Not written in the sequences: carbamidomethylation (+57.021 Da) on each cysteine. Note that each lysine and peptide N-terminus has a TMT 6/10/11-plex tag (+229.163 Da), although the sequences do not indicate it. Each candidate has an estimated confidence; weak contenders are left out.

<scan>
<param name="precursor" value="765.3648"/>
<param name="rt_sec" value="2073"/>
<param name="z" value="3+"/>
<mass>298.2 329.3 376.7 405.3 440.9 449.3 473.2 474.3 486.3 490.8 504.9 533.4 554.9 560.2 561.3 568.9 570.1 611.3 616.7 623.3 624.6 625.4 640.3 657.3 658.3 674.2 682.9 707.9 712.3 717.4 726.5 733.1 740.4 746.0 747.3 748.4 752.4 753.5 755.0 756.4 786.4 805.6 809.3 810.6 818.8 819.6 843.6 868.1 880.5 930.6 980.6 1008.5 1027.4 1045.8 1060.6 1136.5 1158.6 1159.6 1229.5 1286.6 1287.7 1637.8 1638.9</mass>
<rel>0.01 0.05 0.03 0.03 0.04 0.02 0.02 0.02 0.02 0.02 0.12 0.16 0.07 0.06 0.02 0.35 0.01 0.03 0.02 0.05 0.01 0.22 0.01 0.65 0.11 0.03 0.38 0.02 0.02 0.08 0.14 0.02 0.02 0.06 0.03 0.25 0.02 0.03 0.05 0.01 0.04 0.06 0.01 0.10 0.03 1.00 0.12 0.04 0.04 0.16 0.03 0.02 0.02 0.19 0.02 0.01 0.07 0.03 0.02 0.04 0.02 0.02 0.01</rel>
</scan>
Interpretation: QQHEGAQGALDSGEPPQCR (0.99)
PTMs: only the fixed ones | Chemical formula: C90[13C]4H149N30[15N]O34S | Calculated mass: 2293.0708 Da | Explained intensity: 81% | Bond coverage: 14 of 18 | Order not fixed by the main ion series: Q1-Q2, P16-R19
What each peak is: 329.3 [y5++] | 376.7 [b4++] | 405.3 [b5++] | 440.9 [b6++] | 486.3 [b2] | 504.9 [b7++] | 533.4 [b8++] | 560.2 [y4] | 561.3 [y4 iso1] | 568.9 [b9++] | 623.3 [b3] | 625.4 [b10++] | 657.3 [y5] | 658.3 [y5 iso1] | 682.9 [b11++] | 717.4 [b12-H2O++] | 726.5 [b12++] | 746.0 [b13-H2O++] | 752.4 [b4] | 755.0 [b13++] | 786.4 [y6] | 810.6 [b14-H2O++] | 819.6 [b14++] | 843.6 [y7] | 868.1 [b15++] | 880.5 [b6] | 930.6 [y8] | 1008.5 [b7] | 1136.5 [b9] | 1158.6 [y10] | 1159.6 [y10 iso1] | 1229.5 [y11] | 1286.6 [y12] | 1287.7 [y12 iso1] | 1637.8 [b14] | 1638.9 [b14 iso1]

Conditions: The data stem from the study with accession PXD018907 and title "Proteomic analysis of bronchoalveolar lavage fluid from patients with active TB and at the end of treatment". Organism: Homo sapiens. Sample details: material: bronchoalveolar lavage fluid supernatant; mixed groups: active TB pretreatment and end of treatment in one TMT set; extract: albumin and IgG depleted, C18 StageTip fractionated peptides; fraction: fraction 2. The protease used was trypsin. Fragmentation: CID; instrument: Orbitrap Fusion Lumos. Expect fragment mass errors of up to 0.5 m/z.